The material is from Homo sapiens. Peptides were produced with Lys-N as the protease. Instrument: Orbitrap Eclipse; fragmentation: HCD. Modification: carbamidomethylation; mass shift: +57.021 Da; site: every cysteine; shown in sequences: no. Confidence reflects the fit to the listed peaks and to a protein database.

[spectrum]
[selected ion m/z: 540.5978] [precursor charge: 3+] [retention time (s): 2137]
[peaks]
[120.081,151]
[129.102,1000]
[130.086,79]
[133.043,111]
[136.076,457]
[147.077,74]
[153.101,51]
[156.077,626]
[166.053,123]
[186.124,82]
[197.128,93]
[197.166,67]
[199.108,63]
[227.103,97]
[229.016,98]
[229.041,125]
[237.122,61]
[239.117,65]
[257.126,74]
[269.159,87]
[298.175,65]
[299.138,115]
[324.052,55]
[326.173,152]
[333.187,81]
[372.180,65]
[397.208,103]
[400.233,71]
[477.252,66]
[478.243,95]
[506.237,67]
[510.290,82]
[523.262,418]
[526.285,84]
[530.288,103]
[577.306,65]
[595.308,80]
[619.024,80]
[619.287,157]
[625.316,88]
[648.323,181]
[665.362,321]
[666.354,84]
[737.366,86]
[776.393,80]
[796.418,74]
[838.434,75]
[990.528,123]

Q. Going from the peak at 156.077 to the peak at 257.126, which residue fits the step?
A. A gap of 101.049 fits threonine (T), residue mass 101.048.

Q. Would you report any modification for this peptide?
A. None to report.

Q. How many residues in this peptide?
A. It contains 14 residues.

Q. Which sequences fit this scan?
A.
1. KGAEHITTYTFNTH - 0.99

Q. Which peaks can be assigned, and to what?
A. {"b3-H2O++": 120.081, "imm. Y": 136.076, "y1": 156.077, "b2": 186.124, "y2-H2O": 239.117, "y2": 257.126, "b5-NH3": 506.237, "b5": 523.262, "y5": 619.287, "b11++": 625.316, "b8": 838.434}